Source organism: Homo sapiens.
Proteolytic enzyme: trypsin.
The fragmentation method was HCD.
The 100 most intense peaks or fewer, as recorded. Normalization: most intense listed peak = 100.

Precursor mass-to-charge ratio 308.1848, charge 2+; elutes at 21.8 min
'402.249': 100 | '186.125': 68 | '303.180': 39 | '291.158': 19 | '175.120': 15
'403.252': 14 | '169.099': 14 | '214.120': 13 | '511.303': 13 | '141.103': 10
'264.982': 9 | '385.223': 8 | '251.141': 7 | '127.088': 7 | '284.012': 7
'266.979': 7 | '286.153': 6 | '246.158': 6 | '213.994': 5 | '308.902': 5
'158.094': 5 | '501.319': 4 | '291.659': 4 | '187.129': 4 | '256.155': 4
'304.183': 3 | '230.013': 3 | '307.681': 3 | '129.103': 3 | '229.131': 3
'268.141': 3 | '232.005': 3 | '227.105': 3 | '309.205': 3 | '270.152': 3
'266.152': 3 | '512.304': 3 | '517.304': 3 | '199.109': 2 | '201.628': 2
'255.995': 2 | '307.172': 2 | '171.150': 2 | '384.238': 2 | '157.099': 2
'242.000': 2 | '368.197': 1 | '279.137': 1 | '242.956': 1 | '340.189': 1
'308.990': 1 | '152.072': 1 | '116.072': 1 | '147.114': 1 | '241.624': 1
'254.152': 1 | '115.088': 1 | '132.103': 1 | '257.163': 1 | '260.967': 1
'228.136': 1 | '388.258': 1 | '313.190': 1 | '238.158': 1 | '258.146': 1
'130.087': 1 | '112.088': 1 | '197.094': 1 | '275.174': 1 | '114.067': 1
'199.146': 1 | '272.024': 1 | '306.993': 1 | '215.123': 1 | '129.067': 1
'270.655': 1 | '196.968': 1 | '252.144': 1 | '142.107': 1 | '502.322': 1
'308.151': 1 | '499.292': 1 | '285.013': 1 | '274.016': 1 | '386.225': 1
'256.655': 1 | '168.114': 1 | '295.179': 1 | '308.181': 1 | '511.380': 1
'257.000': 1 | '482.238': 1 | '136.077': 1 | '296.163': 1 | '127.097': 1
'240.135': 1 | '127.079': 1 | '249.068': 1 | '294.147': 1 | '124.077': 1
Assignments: 175.120 y1 +R, 246.158 y2 +A, 303.180 y3 +G, 402.249 y4 +V, 201.628 y4^2+, 501.319 y5 +V, 214.120 b2 +NV, 313.190 b3 +V, 158.094 y1-17, 229.131 y2-17, 286.153 y3-17, 384.238 y4-18, 385.223 y4-17, 197.094 b2-17, 295.179 b3-18, 296.163 b3-17, 186.125 a2, 129.067 int(GA), 129.103 int(VG-28), 157.099 int(VG), 171.150 int(VV-28), 199.146 int(VV), 228.136 int(VGA), 112.088 imm R-17, 187.129 a2 iso1, 215.123 b2 iso1, 304.183 y3 iso1, 386.225 y4-17 iso1, 403.252 y4 iso1, 502.322 y5 iso1
Leading candidate: NVVGAR
Match confidence: 98%
Close rivals: none
Molecular formula: C25H46N10O8
Mass error: +8.2 ppm
Explained intensity: 63%
Backbone bonds with an ion: 5 of 5
Precursor neutral mass: 614.355 Da
Order not shown by the fragments: none